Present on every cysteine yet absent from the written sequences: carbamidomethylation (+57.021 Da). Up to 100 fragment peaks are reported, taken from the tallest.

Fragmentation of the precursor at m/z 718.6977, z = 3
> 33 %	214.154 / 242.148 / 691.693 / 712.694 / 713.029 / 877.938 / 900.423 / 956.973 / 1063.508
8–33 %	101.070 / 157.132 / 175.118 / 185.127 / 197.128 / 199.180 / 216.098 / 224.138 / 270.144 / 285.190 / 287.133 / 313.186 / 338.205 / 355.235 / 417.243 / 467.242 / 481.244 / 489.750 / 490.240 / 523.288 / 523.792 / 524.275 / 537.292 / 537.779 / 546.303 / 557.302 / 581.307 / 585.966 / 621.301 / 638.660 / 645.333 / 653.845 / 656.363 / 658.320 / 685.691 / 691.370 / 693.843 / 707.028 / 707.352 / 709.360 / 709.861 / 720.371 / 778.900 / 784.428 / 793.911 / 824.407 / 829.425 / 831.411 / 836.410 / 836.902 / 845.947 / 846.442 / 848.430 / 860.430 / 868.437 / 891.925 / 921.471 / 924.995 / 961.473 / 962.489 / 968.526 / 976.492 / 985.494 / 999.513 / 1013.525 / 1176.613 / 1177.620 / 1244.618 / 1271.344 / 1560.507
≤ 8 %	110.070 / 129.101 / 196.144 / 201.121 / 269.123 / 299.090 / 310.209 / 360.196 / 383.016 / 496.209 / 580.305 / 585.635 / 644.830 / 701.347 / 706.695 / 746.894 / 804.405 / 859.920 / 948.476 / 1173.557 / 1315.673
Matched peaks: [(101.070, "a1"), (110.070, "H immonium"), (175.118, "y1"), (201.121, "int(LS)"), (214.154, "a2"), (216.098, "int(SQ)"), (224.138, "b2-18"), (242.148, "b2"), (287.133, "y2-17"), (338.205, "b3-17"), (355.235, "b3"), (417.243, "y3"), (481.244, "b8-17^2"), (489.750, "b8^2"), (537.292, "b9-18^2"), (537.779, "b9-17^2"), (546.303, "b9^2"), (557.302, "y5-64"), (580.305, "b5-18"), (581.307, "b10-17^2"), (621.301, "y5"), (644.830, "b11-18^2"), (645.333, "b11-17^2"), (653.845, "b11^2"), (709.360, "b12-17^2"), (709.861, "b12-17^2 M+1"), (712.694, "parent-18^3"), (713.029, "parent-17^3"), (720.371, "y6"), (746.894, "y13-64^2"), (778.900, "y13^2"), (784.428, "y7-64"), (804.405, "y14-64^2"), (824.407, "b7-17"), (831.411, "y7-17"), (836.410, "y14^2"), (848.430, "y7"), (860.430, "b15-18^2"), (868.437, "y15-64^2"), (891.925, "y15-17^2"), (900.423, "y15^2"), (948.476, "y16-17^2"), (956.973, "y16^2"), (961.473, "b8-17"), (976.492, "y8"), (1013.525, "y17^2"), (1063.508, "y9"), (1176.613, "y10"), (1177.620, "y10 M+1")]
Assignment: QLIQDKDHLSQQVGM(ox)LER (99%)
Chemical formula: C90H152N28O31S
Mass error: -8.6 ppm
Explained intensity: 60%
Bonds covered: 13 of 17
Source protein: FYVE and coiled-coil domain-containing protein 1 (FYCO1, Q9BQS8)
Residues: 538-555
Order not fixed by the main ion series: K6-H8, G14-M15, L16-E17

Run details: Sample organism: Homo sapiens. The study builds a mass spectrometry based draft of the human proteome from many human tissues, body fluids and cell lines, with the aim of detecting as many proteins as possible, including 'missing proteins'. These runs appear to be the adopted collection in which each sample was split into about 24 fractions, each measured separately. Digestion of the proteins employed trypsin. Peptide fragmentation: HCD.